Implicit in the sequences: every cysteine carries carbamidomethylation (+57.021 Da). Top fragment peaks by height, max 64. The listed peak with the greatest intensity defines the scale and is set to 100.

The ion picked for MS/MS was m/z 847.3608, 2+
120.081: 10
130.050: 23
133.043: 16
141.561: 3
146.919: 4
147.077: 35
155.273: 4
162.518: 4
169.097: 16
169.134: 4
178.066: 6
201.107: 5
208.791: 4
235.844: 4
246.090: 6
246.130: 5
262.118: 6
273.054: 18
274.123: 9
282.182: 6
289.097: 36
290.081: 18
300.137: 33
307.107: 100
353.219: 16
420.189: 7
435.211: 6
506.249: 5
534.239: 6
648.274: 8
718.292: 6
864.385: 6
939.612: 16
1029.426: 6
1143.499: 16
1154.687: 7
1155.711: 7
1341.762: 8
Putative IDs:
* PMAYANSFFNMLCQ: very high, 99%
PTMs: only the fixed ones
Calculated monoisotopic mass: 1692.7099 Da
Intensity explained: 71%
Backbone bonds with an ion: 7 of 13
Observed mass: 1692.707 Da
Fragment assignments: 120.081 immonium F; 130.050 y1-NH3; 133.043 immonium C(cam); 147.077 y1; 201.107 a2; 246.090 internal-NM; 262.118 internal-FN; 274.123 internal-LC; 289.097 y2-H2O; 290.081 y2-NH3; 300.137 b3; 307.107 y2; 420.189 y3; 534.239 b5; 648.274 b6; 718.292 b7-NH3; 864.385 b8-H2O; 1029.426 y8-NH3; 1143.499 b10

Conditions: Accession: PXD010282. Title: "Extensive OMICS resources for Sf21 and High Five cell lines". Organisms in this study: Spodoptera frugiperda and Trichoplusia ni. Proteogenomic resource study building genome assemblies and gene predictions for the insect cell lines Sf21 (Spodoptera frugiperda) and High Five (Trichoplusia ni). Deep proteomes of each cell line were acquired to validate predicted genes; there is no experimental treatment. The sample: strain: High Five; material: cells; extract: tryptic peptides, high pH reversed-phase prefractionated; method: MaxQuant Andromeda peak list, HCD FTMS. Proteolysis: trypsin. Peaks come from MaxQuant's processed lists, in which most multiply charged fragments are given as 1+.